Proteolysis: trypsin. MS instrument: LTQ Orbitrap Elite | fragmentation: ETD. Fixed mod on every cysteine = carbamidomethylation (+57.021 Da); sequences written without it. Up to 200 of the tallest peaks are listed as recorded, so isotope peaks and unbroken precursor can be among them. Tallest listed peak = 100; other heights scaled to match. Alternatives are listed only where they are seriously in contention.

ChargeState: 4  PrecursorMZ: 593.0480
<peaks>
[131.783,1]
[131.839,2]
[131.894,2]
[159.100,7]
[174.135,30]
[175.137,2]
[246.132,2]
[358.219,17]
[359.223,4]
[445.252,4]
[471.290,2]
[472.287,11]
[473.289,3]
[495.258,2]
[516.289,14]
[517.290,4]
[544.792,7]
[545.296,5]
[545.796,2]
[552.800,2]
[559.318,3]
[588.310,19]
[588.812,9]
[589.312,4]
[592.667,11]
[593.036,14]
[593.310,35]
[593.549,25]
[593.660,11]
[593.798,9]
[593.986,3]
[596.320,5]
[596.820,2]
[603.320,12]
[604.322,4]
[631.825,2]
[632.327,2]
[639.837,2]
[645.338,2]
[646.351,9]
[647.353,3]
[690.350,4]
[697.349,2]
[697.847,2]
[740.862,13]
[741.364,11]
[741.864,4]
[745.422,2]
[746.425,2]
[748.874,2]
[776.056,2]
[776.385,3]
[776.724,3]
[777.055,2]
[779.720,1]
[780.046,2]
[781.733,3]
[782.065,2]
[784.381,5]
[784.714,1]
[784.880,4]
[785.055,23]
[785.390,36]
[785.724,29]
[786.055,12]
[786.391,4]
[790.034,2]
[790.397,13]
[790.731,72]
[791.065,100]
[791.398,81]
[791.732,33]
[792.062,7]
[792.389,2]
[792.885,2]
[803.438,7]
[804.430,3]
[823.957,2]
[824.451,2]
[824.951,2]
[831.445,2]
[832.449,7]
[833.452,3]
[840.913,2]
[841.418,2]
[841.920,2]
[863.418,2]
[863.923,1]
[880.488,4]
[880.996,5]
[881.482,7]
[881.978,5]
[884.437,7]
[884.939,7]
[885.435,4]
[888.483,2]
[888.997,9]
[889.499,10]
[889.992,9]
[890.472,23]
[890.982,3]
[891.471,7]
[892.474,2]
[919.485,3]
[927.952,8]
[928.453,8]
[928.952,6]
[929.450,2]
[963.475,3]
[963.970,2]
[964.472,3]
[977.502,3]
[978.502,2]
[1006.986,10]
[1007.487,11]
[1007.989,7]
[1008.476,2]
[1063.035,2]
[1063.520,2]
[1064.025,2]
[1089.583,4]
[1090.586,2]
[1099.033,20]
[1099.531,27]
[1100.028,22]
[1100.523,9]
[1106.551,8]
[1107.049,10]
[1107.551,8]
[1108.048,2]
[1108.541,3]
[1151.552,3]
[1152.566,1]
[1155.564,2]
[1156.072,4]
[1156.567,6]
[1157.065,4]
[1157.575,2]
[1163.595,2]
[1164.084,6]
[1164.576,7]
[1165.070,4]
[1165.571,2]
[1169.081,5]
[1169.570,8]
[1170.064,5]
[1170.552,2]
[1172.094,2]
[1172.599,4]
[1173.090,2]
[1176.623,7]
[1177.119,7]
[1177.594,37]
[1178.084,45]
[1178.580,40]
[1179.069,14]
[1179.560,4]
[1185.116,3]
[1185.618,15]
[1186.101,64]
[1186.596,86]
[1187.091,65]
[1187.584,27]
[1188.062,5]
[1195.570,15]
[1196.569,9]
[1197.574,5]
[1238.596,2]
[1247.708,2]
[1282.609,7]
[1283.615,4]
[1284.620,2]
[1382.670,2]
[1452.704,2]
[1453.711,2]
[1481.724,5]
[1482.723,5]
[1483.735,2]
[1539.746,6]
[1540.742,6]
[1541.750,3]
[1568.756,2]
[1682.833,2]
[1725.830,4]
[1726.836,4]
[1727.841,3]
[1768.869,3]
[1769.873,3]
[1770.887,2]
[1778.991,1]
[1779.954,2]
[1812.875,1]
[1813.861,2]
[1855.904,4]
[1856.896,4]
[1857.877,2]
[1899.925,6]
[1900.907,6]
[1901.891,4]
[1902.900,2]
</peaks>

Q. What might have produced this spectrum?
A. RSPSASSLSSMSSVASSVSSKPSR
Estimated probability: 99%
Next best: n/a

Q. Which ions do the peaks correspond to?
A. z1 159.100; z2 246.132; z6 645.338; z8 831.445; z10++ 495.258; z11++ 544.792; z12++ 588.310; z13++ 631.825; z14++ 697.349; z15++ 740.862; z17++ 840.913; z18++ 884.437; z19++ 927.952; z20++ 963.475; z21++ 1006.986; z23++ 1099.033; c1 174.135; c3 358.219; c4 445.252; c5 516.289; c6 603.320; c7 690.350; c8 803.438; c9 890.472; c10 977.502; c12 1195.570; c13 1282.609; c15 1452.704; c16 1539.746; c18 1725.830; c18++ 863.418; c19 1812.875; c20 1899.925; c22++ 1063.035; c23++ 1106.551; z4+H 472.287; z5+H 559.318; z6+H 646.351; z7+H 745.422; z8+H 832.449; z9+H 919.485; z11+H 1089.583; z12+H 1176.623; z15+H 1481.724; z16+H 1568.756; z18+H 1768.869; z19+H 1855.904; precursor+++ 790.397; c1 13C 175.137; c3 13C 359.223; z4+H 13C 473.289; c5 13C 517.290; z11++ 13C 545.296; z11++ 13C2 545.796; z12++ 13C 588.812; z12++ 13C2 589.312; c6 13C 604.322; z13++ 13C 632.327; z6+H 13C 647.353; z14++ 13C 697.847; z15++ 13C 741.364; z15++ 13C2 741.864; z7+H 13C 746.425; z8+H 13C 833.452; z17++ 13C 841.418; z17++ 13C2 841.920; c18++ 13C 863.923; z18++ 13C 884.939; z18++ 13C2 885.435; c9 13C 891.471; c9 13C2 892.474; z19++ 13C 928.453; z19++ 13C2 928.952; z19++ 13C3 929.450; z20++ 13C 963.970; z20++ 13C2 964.472; c10 13C 978.502; z21++ 13C 1007.487; z21++ 13C2 1007.989; z11+H 13C 1090.586; z23++ 13C 1099.531; z23++ 13C2 1100.028; z23++ 13C3 1100.523; c23++ 13C 1107.049; c23++ 13C2 1107.551; c23++ 13C3 1108.048; c12 13C 1196.569; c12 13C2 1197.574; c13 13C 1283.615; c13 13C2 1284.620; c15 13C 1453.711; z15+H 13C 1482.723; z15+H 13C2 1483.735; c16 13C 1540.742; c16 13C2 1541.750; c18 13C 1726.836; c18 13C2 1727.841; z18+H 13C 1769.873; z18+H 13C2 1770.887; z19+H 13C 1856.896

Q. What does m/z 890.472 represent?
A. The ion observed at m/z 890.472 is c9. It represents the first 9 residues (RSPSASSLS), charge 1+.

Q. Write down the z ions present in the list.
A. z1, z2, z6, z8, z10, z11, z12, z13, z14, z15, z17, z18, z19, z20, z21 and z23.

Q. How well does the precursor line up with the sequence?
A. We calculate m/z 593.0486, so the error is -1.0 ppm.

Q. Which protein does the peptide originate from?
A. CAP-Gly domain-containing linker protein 1 (Clip1, Q922J3), residues 308 to 331.